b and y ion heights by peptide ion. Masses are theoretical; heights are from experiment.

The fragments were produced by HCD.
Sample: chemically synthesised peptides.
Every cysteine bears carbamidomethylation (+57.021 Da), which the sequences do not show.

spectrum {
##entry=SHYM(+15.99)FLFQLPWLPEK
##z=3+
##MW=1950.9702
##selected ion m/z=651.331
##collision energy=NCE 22
(147.113,152) (y1)
(373.208,102) (y3)
(385.216,418) (y6(2+))
(398.178,89) (b6(2+))
(441.758,52) (y7(2+))
(471.713,236) (b7(2+))
(486.292,28) (y4)
(535.742,327) (b8(2+))
(579.321,40) (y9(2+))
(592.284,269) (b9(2+))
(682.265,73) (b5)
(769.424,1000) (y6)
(795.349,196) (b6)
(882.508,121) (y7)
(942.418,49) (b7)
(1070.476,374) (b8)
(1183.560,163) (b9)
}

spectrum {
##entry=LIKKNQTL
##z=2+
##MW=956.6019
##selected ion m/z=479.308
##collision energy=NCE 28
(132.102,52) (y1)
(227.175,218) (b2)
(233.150,102) (y2)
(366.224,261) (y6(2+))
(413.761,146) (b7(2+))
(422.766,371) (y7(2+))
(475.251,29) (y4)
(603.346,211) (y5)
(725.467,89) (b6)
(731.441,1000) (y6)
(844.525,133) (y7)
}

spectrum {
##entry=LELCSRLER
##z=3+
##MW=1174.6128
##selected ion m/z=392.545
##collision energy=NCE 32
(175.119,420) (y1)
(243.134,108) (b2)
(287.177,12) (y4(2+))
(304.162,36) (y2)
(330.693,72) (y5(2+))
(410.708,184) (y6(2+))
(417.246,69) (y3)
(467.250,1000) (y7(2+))
(516.249,4) (b4)
(531.772,790) (y8(2+))
(573.347,5) (y4)
(660.379,14) (y5)
(759.382,79) (b6)
(820.409,12) (y6)
}

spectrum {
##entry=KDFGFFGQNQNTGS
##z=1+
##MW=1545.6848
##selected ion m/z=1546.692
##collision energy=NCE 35
(244.129,345) (b2)
(378.162,83) (y4)
(391.198,610) (b3)
(448.219,244) (b4)
(506.221,132) (y5)
(595.287,732) (b5)
(620.263,152) (y6)
(742.356,946) (b6)
(748.322,46) (y7)
(799.377,511) (b7)
(805.344,123) (y8)
(927.436,1000) (b8)
(952.412,183) (y9)
(1041.479,638) (b9)
(1099.480,51) (y10)
(1169.537,372) (b10)
(1283.580,253) (b11)
(1303.570,34) (y12)
(1384.628,86) (b12)
}

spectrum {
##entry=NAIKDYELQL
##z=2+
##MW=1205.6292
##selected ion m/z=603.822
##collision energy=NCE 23
(132.102,103) (y1)
(186.087,327) (b2)
(260.160,414) (y2)
(299.171,262) (b3)
(373.245,92) (y3)
(417.703,135) (b7(2+))
(474.245,339) (b8(2+))
(538.275,506) (b9(2+))
(542.293,27) (b5)
(546.800,84) (y9(2+))
(705.357,80) (b6)
(834.399,1000) (b7)
(908.472,224) (y7)
(947.483,941) (b8)
(1021.556,186) (y8)
(1075.542,178) (b9)
}

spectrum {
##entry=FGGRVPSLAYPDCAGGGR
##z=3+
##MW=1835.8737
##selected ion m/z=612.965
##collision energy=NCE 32
(175.119,48) (y1)
(205.097,8) (b2)
(232.140,6) (y2)
(289.129,8) (y6(2+))
(289.162,13) (y3)
(346.183,106) (y4)
(351.190,20) (b7(2+))
(395.169,540) (y8(2+))
(407.732,51) (b8(2+))
(417.220,104) (y5)
(418.220,40) (b4)
(443.251,66) (b9(2+))
(476.701,103) (y9(2+))
(517.288,37) (b5)
(524.782,8) (b10(2+))
(577.251,334) (y6)
(692.278,241) (y7)
(701.373,72) (b7)
(789.331,1000) (y8)
(814.457,133) (b8)
(845.410,19) (y17(2+))
(885.494,518) (b9)
(952.394,88) (y9)
(1023.431,33) (y10)
(1048.557,179) (b10)
}

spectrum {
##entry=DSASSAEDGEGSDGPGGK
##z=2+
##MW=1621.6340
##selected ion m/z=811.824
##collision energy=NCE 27
(147.113,34) (y1)
(203.066,136) (b2)
(204.134,93) (y2)
(261.156,46) (y3)
(274.103,305) (b3)
(358.208,199) (y4)
(361.135,341) (b4)
(415.230,447) (y5)
(448.167,68) (b5)
(519.205,197) (b6)
(530.257,162) (y6)
(552.726,24) (y12(2+))
(588.244,55) (y13(2+))
(617.289,145) (y7)
(631.760,90) (y14(2+))
(648.247,173) (b7)
(674.310,745) (y8)
(675.276,285) (y15(2+))
(710.795,172) (y16(2+))
(754.311,23) (y17(2+))
(763.274,115) (b8)
(820.296,45) (b9)
(860.374,723) (y10)
(949.338,67) (b10)
(975.401,930) (y11)
(1006.360,40) (b11)
(1093.392,21) (b12)
(1104.444,1000) (y12)
(1175.481,653) (y13)
(1208.419,24) (b13)
(1262.513,634) (y14)
(1265.440,28) (b14)
(1349.545,333) (y15)
(1419.514,13) (b16)
(1420.582,37) (y16)
}

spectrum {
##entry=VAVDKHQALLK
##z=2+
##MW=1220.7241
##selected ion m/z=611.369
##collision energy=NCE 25
(147.113,355) (y1)
(171.113,465) (b2)
(260.197,309) (y2)
(270.181,122) (b3)
(373.281,99) (y3)
(385.208,282) (b4)
(419.269,175) (y7(2+))
(425.233,67) (b8(2+))
(444.318,165) (y4)
(476.782,313) (y8(2+))
(481.775,276) (b9(2+))
(513.303,194) (b5)
(526.317,1000) (y9(2+))
(538.317,492) (b10(2+))
(561.835,650) (y10(2+))
(572.377,180) (y5)
(650.362,57) (b6)
(709.436,731) (y6)
(778.421,93) (b7)
(837.531,294) (y7)
(849.458,102) (b8)
(952.557,396) (y8)
(962.542,319) (b9)
(1051.626,208) (y9)
(1075.626,315) (b10)
(1122.663,21) (y10)
}

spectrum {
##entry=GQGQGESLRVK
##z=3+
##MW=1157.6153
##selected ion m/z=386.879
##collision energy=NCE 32
(147.113,193) (y1)
(186.087,759) (b2)
(201.645,5) (y3(2+))
(243.109,136) (b3)
(246.181,95) (y2)
(258.187,25) (y4(2+))
(301.703,273) (y5(2+))
(366.224,49) (y6(2+))
(394.735,322) (y7(2+))
(402.282,250) (y3)
(458.764,26) (y8(2+))
(487.275,191) (y9(2+))
(515.366,244) (y4)
(602.398,853) (y5)
(731.441,171) (y6)
(788.462,1000) (y7)
}

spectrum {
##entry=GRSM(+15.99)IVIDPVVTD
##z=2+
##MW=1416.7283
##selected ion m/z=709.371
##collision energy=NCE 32
(134.045,255) (y1)
(235.092,873) (y2)
(330.679,125) (b6(2+))
(334.161,177) (y3)
(387.221,80) (b7(2+))
(444.734,275) (b8(2+))
(493.260,567) (b9(2+))
(530.282,92) (y5)
(542.795,63) (b10(2+))
(561.281,74) (b5)
(592.329,57) (b11(2+))
(642.853,75) (b12(2+))
(660.350,259) (b6)
(680.861,205) (y12(2+))
(773.434,253) (b7)
(888.461,1000) (b8)
(985.514,104) (b9)
(1084.582,593) (b10)
(1183.650,328) (b11)
}

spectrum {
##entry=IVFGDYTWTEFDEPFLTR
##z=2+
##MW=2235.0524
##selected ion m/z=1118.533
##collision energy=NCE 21
(175.119,230) (y1)
(213.160,318) (b2)
(276.167,305) (y2)
(360.228,97) (b3)
(389.251,144) (y3)
(417.250,65) (b4)
(532.277,160) (b5)
(633.372,1000) (y5)
(695.340,336) (b6)
(762.414,301) (y6)
(796.388,344) (b7)
(877.441,361) (y7)
(982.467,237) (b8)
(1012.457,208) (y16(2+))
(1024.510,475) (y8)
(1083.515,108) (b9)
(1153.552,369) (y9)
(1212.557,97) (b10)
(1254.600,581) (y10)
(1440.679,335) (y11)
(1474.652,58) (b12)
(1541.727,299) (y12)
(1603.695,60) (b13)
}

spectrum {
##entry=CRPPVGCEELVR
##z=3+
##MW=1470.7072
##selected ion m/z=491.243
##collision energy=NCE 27
(159.073,24) (b2(2+))
(175.119,233) (y1)
(207.600,208) (b3(2+))
(256.126,524) (b4(2+))
(274.187,186) (y2)
(305.660,184) (b5(2+))
(317.139,506) (b2)
(323.182,16) (y5(2+))
(334.171,140) (b6(2+))
(387.271,305) (y3)
(403.197,250) (y6(2+))
(414.186,648) (b7(2+))
(414.192,648) (b3)
(431.708,66) (y7(2+))
(478.707,69) (b8(2+))
(511.245,27) (b4)
(516.314,606) (y4)
(529.769,54) (y9(2+))
(543.229,42) (b9(2+))
(578.295,468) (y10(2+))
(599.771,18) (b10(2+))
(610.313,563) (b5)
(645.357,876) (y5)
(656.346,30) (y11(2+))
(667.334,505) (b6)
(805.387,244) (y6)
(827.365,127) (b7)
(862.409,1000) (y7)
(956.408,49) (b8)
(961.477,61) (y8)
(1058.530,14) (y9)
(1085.450,26) (b9)
}

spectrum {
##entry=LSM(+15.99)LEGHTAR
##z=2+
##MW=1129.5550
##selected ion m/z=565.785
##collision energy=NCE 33
(175.119,161) (y1)
(201.123,141) (b2)
(246.156,108) (y2)
(271.146,14) (y5(2+))
(335.667,42) (y6(2+))
(347.204,213) (y3)
(348.159,243) (b3)
(392.209,124) (y7(2+))
(461.243,36) (b4)
(465.727,386) (y8(2+))
(484.263,199) (y4)
(509.243,633) (y9(2+))
(541.284,1000) (y5)
(590.285,13) (b5)
(670.327,988) (y6)
(783.411,891) (y7)
(930.446,152) (y8)
(1017.478,125) (y9)
}

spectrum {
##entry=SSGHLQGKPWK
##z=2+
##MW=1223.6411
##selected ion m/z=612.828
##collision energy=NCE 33
(147.113,396) (y1)
(333.192,338) (y2)
(369.152,813) (b4)
(430.245,1000) (y3)
(482.236,576) (b5)
(497.285,320) (y8(2+))
(525.796,327) (y9(2+))
(539.775,90) (b10(2+))
(558.340,70) (y4)
(569.312,131) (y10(2+))
(610.294,324) (b6)
(615.361,289) (y5)
(667.316,168) (b7)
(743.420,271) (y6)
(795.411,363) (b8)
(856.504,524) (y7)
(1050.584,89) (y9)
(1078.543,77) (b10)
}